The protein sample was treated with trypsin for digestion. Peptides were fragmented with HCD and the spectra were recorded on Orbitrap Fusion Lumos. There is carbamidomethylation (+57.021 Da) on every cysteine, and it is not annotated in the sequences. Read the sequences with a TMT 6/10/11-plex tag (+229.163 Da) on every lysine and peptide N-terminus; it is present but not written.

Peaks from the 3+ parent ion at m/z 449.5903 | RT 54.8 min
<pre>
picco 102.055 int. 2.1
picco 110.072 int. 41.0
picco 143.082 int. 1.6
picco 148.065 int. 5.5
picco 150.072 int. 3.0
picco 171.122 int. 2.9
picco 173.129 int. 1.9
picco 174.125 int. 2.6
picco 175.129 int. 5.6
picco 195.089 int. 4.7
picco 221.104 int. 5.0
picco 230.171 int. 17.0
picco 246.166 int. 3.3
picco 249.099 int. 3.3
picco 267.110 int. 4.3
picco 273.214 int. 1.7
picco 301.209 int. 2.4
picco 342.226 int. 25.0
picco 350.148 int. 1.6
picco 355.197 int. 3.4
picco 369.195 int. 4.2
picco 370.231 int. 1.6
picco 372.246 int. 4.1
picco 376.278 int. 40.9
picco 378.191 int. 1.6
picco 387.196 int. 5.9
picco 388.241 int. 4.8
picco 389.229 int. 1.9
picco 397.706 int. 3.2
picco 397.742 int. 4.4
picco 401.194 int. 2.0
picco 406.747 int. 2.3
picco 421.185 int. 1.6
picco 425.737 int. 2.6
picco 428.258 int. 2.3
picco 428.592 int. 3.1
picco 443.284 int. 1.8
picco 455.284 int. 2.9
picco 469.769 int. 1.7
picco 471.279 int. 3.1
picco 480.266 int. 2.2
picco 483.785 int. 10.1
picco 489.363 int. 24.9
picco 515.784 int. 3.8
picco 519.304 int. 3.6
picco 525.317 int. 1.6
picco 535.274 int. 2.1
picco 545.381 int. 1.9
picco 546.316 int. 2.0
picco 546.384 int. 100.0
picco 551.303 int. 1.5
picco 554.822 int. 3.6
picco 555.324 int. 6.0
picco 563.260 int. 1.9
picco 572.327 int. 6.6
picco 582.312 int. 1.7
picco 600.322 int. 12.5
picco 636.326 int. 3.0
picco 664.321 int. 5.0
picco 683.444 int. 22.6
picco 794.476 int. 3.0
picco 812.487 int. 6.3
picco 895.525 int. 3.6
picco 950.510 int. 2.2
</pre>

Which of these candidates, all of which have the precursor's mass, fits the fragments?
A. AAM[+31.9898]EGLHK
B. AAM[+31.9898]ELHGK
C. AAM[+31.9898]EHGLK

Candidate C: AAM[+31.9898]EHGLK.

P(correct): 90%
Annotated peaks: 102.055: Imm-E, 110.072: Imm-H, 195.089: internal HG, 230.171: tag ion, 249.099: internal EH-H2O, 267.110: internal EH, 273.214: a1, 301.209: b1, 342.226: y4++, 372.246: b2, 376.278: y1, 397.742: y5-H2O++, 401.194: b5++, 406.747: y5++, 489.363: y2, 535.274: b3, 546.384: y3, 636.326: a4, 664.321: b4, 683.444: y4, 794.476: y5-H2O, 812.487: y5